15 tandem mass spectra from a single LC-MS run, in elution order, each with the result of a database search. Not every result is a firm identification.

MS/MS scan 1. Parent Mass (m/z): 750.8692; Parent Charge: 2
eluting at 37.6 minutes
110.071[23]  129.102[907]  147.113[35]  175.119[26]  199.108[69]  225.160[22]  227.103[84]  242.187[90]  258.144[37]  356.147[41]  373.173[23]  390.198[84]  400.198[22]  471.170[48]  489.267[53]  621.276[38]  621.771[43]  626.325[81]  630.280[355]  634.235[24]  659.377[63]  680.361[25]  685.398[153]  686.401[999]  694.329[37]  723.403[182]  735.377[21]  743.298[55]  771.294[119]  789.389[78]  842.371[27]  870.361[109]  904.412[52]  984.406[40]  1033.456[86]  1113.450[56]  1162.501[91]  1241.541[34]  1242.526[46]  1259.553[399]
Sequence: LKPEEDYHVNEK
Confidence in the match: 0.99
Formula: C66H101N17O23
Theoretical neutral mass: 1499.7256 Da
Assigned peaks: 110.07 = immonium H, 129.10 = y1-H2O, 147.11 = y1, 225.16 = b2-NH3, 242.19 = b2, 258.14 = y2-H2O, 356.15 = internal PEE, 373.17 = y3-NH3, 390.20 = y3, 400.20 = internal YHV, 471.17 = internal PEED, 489.27 = y4, 621.28 = y10-H2O^2, 621.77 = y10-NH3^2, 626.33 = y5, 630.28 = y10^2, 634.24 = internal PEEDY, 694.33 = y11^2, 771.29 = internal PEEDYH, 789.39 = y6, 904.41 = y7, 1033.46 = y8, 1162.50 = y9, 1241.54 = y10-H2O, 1242.53 = y10-NH3, 1259.55 = y10

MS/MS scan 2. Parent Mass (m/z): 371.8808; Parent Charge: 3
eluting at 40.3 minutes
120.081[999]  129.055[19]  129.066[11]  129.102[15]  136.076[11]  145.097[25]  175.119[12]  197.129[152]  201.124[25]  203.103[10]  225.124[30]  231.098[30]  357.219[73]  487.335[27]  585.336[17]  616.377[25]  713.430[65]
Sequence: ATEVPEAIRK
Confidence in the match: 0.90
Formula: C48H84N14O16
Theoretical neutral mass: 1112.6190 Da
Assigned peaks: 129.10 = y1-H2O, 145.10 = a2, 357.22 = y6^2, 487.34 = y4, 616.38 = y5, 713.43 = y6

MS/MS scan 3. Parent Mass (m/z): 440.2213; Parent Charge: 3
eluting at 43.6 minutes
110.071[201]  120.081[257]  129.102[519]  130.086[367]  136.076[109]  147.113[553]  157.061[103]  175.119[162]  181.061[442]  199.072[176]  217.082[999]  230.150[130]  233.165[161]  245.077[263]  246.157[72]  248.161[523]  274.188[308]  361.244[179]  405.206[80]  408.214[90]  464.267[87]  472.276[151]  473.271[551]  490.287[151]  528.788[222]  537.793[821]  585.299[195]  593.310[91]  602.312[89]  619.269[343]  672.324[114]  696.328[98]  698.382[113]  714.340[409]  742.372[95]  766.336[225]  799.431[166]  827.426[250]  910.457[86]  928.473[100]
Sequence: DEEGREIELTK
Confidence in the match: 0.99
Formula: C54H91N15O23
Theoretical neutral mass: 1317.6412 Da
Assigned peaks: 129.10 = y1-H2O, 130.09 = y1-NH3, 147.11 = y1, 217.08 = a2, 230.15 = y2-H2O, 245.08 = b2, 248.16 = y2, 361.24 = y3, 464.27 = y8-H2O^2, 472.28 = y4-H2O, 473.27 = y8^2, 490.29 = y4, 528.79 = y9-H2O^2, 537.79 = y9^2, 593.31 = y10-H2O^2, 602.31 = y10^2

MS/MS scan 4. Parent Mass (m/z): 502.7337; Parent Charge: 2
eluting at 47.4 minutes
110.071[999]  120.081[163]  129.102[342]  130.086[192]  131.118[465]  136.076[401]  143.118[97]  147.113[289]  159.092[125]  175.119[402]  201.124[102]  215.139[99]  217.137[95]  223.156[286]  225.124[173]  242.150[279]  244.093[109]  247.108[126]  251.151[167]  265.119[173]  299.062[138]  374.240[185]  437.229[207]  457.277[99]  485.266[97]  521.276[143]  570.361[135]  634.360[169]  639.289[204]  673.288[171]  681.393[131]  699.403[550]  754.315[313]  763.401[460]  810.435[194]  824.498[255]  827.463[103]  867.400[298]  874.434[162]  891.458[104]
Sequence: HLDYWDR
Confidence in the match: 0.99
Formula: C46H61N13O13
Theoretical neutral mass: 1003.4512 Da
Assigned peaks: 110.07 = immonium H, 136.08 = immonium Y, 159.09 = immonium W, 175.12 = y1, 223.16 = a2, 251.15 = b2, 639.29 = y4, 754.32 = y5, 867.40 = y6

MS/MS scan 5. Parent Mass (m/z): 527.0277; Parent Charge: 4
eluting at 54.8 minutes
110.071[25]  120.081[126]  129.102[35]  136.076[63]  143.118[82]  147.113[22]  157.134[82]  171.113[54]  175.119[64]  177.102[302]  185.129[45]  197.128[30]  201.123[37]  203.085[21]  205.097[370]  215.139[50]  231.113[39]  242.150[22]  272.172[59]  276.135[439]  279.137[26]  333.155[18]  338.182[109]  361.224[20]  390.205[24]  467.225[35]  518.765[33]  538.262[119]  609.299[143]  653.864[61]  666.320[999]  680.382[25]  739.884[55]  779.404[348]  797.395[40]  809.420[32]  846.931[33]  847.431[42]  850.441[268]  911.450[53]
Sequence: IGLEVDYREENEELIRK
Confidence in the match: 0.90
Formula: C91H149N25O32
Theoretical neutral mass: 2104.0800 Da
Assigned peaks: 129.10 = y1-H2O, 136.08 = immonium Y, 143.12 = a2, 147.11 = y1, 171.11 = b2, 739.88 = y11^2, 797.40 = y12^2, 846.93 = y13^2, 847.43 = y13^2+i, 911.45 = y14^2

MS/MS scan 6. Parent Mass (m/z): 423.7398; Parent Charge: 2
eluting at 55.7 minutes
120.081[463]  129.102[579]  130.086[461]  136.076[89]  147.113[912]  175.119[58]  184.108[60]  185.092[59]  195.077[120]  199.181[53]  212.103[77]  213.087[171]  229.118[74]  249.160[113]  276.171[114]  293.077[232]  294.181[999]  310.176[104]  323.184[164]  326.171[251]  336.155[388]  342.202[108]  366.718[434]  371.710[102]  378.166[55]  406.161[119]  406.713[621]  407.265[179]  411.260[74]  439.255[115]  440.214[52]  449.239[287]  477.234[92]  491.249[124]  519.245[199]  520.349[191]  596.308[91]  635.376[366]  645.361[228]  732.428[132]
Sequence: NPDLIFK
Confidence in the match: 0.99
Formula: C40H63N9O11
Theoretical neutral mass: 845.4647 Da
Assigned peaks: 120.08 = immonium F, 129.10 = y1-H2O, 130.09 = y1-NH3, 147.11 = y1, 184.11 = a2, 185.09 = internal PD-CO, 195.08 = b2-NH3, 212.10 = b2, 213.09 = internal PD, 229.12 = internal DL, 276.17 = y2-H2O, 294.18 = y2, 326.17 = internal PDL, 342.20 = internal DLI, 366.72 = y6^2, 407.27 = y3, 439.26 = internal PDLI, 440.21 = b4, 520.35 = y4, 635.38 = y5, 732.43 = y6

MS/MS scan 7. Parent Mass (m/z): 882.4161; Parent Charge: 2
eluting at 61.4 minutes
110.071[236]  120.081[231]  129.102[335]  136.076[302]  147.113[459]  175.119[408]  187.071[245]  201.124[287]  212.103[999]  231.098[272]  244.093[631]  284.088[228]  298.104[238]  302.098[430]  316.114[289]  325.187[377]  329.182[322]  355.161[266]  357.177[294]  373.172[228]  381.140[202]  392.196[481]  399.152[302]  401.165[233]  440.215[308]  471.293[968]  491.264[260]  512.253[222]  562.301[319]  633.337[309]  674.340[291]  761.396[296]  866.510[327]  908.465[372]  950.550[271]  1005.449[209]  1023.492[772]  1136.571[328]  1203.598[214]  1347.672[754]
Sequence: EGETPNIDFQAAVNMK
Confidence in the match: 0.99
Formula: C75H118N20O27S
Theoretical neutral mass: 1762.8196 Da
Assigned peaks: 120.08 = immonium F, 129.10 = y1-H2O, 147.11 = y1, 187.07 = b2, 212.10 = internal PN, 231.10 = internal ET, 298.10 = b3-H2O, 316.11 = b3, 325.19 = internal PNI, 392.20 = y3, 399.15 = b4-H2O, 440.22 = internal PNID, 491.26 = y4, 512.25 = y9^2, 562.30 = y5, 633.34 = y6, 674.34 = y12^2, 761.40 = y7, 908.47 = y8, 1023.49 = y9, 1136.57 = y10, 1347.67 = y12

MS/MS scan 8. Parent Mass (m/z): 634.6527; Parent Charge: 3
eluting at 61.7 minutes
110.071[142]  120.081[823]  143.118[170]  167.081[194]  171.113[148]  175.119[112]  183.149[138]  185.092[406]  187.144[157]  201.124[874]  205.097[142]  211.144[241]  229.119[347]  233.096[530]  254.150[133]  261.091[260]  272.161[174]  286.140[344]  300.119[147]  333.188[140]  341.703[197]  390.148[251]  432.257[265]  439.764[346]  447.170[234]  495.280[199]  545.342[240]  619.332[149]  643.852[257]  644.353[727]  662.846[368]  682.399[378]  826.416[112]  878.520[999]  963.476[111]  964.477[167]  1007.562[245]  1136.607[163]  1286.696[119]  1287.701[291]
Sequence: EMFGLSTEEPVHIVSAR
Confidence in the match: 0.99
Formula: C83H132N22O27S
Theoretical neutral mass: 1900.9353 Da
Assigned peaks: 110.07 = immonium H, 120.08 = immonium F, 143.12 = internal GL-CO, 171.11 = internal GL, 175.12 = y1, 201.12 = internal LS, 205.10 = internal FG, 233.10 = a2, 261.09 = b2, 333.19 = y3, 341.70 = y6^2, 390.15 = b3-H2O, 432.26 = y4, 439.76 = y8^2, 447.17 = b4-H2O, 495.28 = y9-H2O^2, 545.34 = y5, 619.33 = y11^2, 662.85 = y12^2, 682.40 = y6, 878.52 = y8, 1007.56 = y9, 1136.61 = y10
Apparently also in the isolation window: DLGLTIPLIHSHGVGNQK [z=3] - 229.12 = b2, 286.14 = b3, 826.42 = y8, 963.48 = y9, 1286.70 = y12

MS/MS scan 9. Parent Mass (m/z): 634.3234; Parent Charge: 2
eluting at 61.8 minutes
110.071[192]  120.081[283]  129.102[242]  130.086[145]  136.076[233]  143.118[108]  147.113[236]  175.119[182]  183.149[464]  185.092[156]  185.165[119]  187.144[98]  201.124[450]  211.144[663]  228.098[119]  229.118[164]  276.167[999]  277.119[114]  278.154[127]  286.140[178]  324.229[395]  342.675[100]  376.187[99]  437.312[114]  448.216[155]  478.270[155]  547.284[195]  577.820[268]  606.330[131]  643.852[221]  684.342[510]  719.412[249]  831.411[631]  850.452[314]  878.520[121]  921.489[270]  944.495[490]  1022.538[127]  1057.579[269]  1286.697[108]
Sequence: GSTTAMLQSIMK
Confidence in the match: 0.99
Formula: C52H94N14O18S2
Theoretical neutral mass: 1266.6312 Da
Assigned peaks: 129.10 = y1-H2O, 130.09 = y1-NH3, 147.11 = y1, 228.10 = b3-H2O, 278.15 = y2, 478.27 = y4, 606.33 = y5, 719.41 = y6, 850.45 = y7, 921.49 = y8, 1022.54 = y9
Apparently also in the isolation window: LPILFHVGDTR [z=2] - 175.12 = y1, 211.14 = b2, 276.17 = y2, 324.23 = b3, 437.31 = b4, 448.22 = y4, 547.28 = y5, 684.34 = y6, 831.41 = y7, 944.50 = y8, 1057.58 = y9

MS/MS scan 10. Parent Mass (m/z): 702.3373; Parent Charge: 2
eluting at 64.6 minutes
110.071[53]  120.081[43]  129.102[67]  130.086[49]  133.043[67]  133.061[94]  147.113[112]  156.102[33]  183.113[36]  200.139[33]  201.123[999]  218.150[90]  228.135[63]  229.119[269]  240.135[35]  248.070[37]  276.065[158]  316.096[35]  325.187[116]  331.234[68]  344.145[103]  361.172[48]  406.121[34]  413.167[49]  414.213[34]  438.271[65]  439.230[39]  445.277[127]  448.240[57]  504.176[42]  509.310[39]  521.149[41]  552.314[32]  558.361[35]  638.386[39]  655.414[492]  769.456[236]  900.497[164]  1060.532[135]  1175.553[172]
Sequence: DIDC(+57.02)MNPLNLAK
Confidence in the match: 0.99
Formula: C58H98N16O20S2
Theoretical neutral mass: 1402.6585 Da
Assigned peaks: 129.10 = y1-H2O, 130.09 = y1-NH3, 133.04 = immonium C(cam), 147.11 = y1, 200.14 = y2-H2O, 201.12 = a2, 218.15 = y2, 228.14 = internal LN, 229.12 = b2, 248.07 = internal DC(+57.02)-CO, 276.07 = internal DC(+57.02), 325.19 = internal NPL, 331.23 = y3, 344.15 = b3, 406.12 = internal C(+57.02)MN, 438.27 = internal PLNL, 439.23 = internal NPLN, 445.28 = y4, 504.18 = b4, 509.31 = internal PLNLA, 521.15 = internal DC(+57.02)MN, 558.36 = y5, 638.39 = y6-NH3, 655.41 = y6, 769.46 = y7, 900.50 = y8, 1060.53 = y9, 1175.55 = y10

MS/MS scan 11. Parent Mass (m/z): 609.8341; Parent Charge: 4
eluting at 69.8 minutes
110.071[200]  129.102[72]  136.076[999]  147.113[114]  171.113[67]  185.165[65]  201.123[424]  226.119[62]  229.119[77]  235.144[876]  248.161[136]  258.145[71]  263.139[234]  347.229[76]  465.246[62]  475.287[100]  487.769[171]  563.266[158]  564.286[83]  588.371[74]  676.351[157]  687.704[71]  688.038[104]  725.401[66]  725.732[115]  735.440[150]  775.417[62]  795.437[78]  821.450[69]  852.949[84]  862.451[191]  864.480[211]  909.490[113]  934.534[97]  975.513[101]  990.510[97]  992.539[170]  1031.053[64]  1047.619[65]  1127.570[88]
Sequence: YVLGSVLDHVLLHQSVIGEETK
Confidence in the match: 0.99
Formula: C110H178N28O34
Theoretical neutral mass: 2435.3060 Da
Assigned peaks: 110.07 = immonium H, 129.10 = y1-H2O, 136.08 = immonium Y, 147.11 = y1, 171.11 = internal LG, 235.14 = a2, 248.16 = y2, 258.15 = internal LGS, 263.14 = b2, 465.25 = internal VLDH, 563.27 = y5, 564.29 = y10^2, 676.35 = y6, 687.70 = y19^3, 688.04 = y19^3+i, 725.40 = y20^3, 725.73 = y20^3+i, 775.42 = y7, 795.44 = y14^2, 852.95 = y15^2, 862.45 = y8, 909.49 = y16^2, 990.51 = y9, 1031.05 = y19^2, 1127.57 = y10
Apparently also in the isolation window: DIQEFIQSIK [z=2] - 229.12 = b2, 347.23 = y3, 475.29 = y4, 588.37 = y5, 735.44 = y6, 864.48 = y7, 992.54 = y8

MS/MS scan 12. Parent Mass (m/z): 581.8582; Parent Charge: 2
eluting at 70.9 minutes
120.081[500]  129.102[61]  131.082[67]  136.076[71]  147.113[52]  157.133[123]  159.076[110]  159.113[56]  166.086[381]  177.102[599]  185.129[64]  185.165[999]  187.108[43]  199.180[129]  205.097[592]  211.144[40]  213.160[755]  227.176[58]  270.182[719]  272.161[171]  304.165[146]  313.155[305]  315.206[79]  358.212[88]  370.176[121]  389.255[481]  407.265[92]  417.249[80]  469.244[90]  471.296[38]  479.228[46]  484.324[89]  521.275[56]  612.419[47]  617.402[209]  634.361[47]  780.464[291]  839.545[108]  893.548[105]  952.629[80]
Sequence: ALEIILSIYK
Confidence in the match: 0.60
Assigned peaks: 129.10 = y1-H2O, 136.08 = immonium Y, 147.11 = y1, 157.13 = a2, 185.13 = b2
Apparently also in the isolation window: SALIYPIFIK [z=2] - 159.08 = b2, 272.16 = b3, 407.27 = y3, 617.40 = y5, 780.46 = y6, 893.55 = y7

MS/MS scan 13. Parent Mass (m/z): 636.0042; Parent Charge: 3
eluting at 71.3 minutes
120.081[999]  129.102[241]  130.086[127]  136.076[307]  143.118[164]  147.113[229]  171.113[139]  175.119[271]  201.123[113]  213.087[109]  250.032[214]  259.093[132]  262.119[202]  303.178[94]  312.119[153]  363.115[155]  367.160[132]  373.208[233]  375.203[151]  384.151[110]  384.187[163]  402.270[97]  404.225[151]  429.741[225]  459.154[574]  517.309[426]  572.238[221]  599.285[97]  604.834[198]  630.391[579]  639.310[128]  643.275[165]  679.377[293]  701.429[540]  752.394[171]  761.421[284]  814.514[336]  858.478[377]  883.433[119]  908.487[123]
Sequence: LGEGTGAALMFPMVEAALK
Confidence in the match: 0.90
Formula: C85H140N20O25S2
Theoretical neutral mass: 1904.9740 Da
Assigned peaks: 120.08 = immonium F, 129.10 = y1-H2O, 130.09 = y1-NH3, 143.12 = a2, 147.11 = y1, 171.11 = b2, 402.27 = y4, 429.74 = y8^2, 599.29 = internal PMVEAA, 630.39 = y6, 639.31 = b8-H2O, 752.39 = b9-H2O, 761.42 = y7, 858.48 = y8, 883.43 = b10-H2O

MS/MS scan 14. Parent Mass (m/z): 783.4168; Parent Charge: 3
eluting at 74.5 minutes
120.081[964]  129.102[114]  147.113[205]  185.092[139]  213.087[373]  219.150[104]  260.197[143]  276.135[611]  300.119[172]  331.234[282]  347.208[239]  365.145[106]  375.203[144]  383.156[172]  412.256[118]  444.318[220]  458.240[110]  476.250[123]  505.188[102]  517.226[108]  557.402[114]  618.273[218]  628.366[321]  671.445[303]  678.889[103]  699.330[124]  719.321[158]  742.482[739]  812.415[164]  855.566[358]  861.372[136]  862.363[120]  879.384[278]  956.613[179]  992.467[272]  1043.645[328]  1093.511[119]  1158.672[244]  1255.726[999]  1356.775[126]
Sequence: AGFVTSDSNITPDSTLANILALK
Confidence in the match: 0.99
Formula: C103H170N26O36
Theoretical neutral mass: 2347.2271 Da
Assigned peaks: 120.08 = immonium F, 129.10 = y1-H2O, 147.11 = y1, 185.09 = internal PD-CO, 213.09 = internal PD, 260.20 = y2, 276.14 = b3, 300.12 = internal PDS, 331.23 = y3, 347.21 = a4, 375.20 = b4, 412.26 = internal LANI, 444.32 = y4, 458.24 = b5-H2O, 476.25 = b5, 557.40 = y5, 628.37 = y12^2, 671.45 = y6, 678.89 = y13^2, 742.48 = y7, 855.57 = y8, 861.37 = b9-H2O, 862.36 = b9-NH3, 879.38 = b9, 956.61 = y9, 992.47 = b10, 1043.65 = y10, 1093.51 = b11, 1158.67 = y11, 1255.73 = y12, 1356.78 = y13

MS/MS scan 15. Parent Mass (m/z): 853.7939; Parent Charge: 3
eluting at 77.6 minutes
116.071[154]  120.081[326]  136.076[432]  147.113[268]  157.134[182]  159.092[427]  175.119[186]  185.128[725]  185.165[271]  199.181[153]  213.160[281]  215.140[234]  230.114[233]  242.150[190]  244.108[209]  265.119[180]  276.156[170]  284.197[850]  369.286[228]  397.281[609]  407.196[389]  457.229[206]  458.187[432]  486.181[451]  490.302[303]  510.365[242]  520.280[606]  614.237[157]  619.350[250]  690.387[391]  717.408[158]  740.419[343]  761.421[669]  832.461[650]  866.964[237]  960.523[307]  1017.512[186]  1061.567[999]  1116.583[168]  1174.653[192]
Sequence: IAVLIDDITDTGGTITQAAAVLMEK
Confidence in the match: 0.99
Formula: C111H191N27O39S
Theoretical neutral mass: 2558.3513 Da
Assigned peaks: 147.11 = y1, 157.13 = a2, 185.13 = b2, 185.17 = internal VL-CO, 213.16 = internal VL, 215.14 = internal IT, 230.11 = internal TQ, 242.15 = internal AAV, 276.16 = y2, 284.20 = b3, 369.29 = a4, 397.28 = b4, 407.20 = y3, 457.23 = internal LIDD, 510.37 = b5, 520.28 = y4, 619.35 = y5, 690.39 = y6, 740.42 = b7, 761.42 = y7, 832.46 = y8, 960.52 = y9, 1061.57 = y10, 1174.65 = y11

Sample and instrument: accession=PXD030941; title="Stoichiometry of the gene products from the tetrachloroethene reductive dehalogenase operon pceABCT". Sample: Dehalobacter restrictus. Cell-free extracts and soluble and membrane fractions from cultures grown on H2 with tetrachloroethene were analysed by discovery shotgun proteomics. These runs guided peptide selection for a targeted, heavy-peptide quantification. For digestion, trypsin was used. Acquired on Orbitrap Exploris 480 with HCD.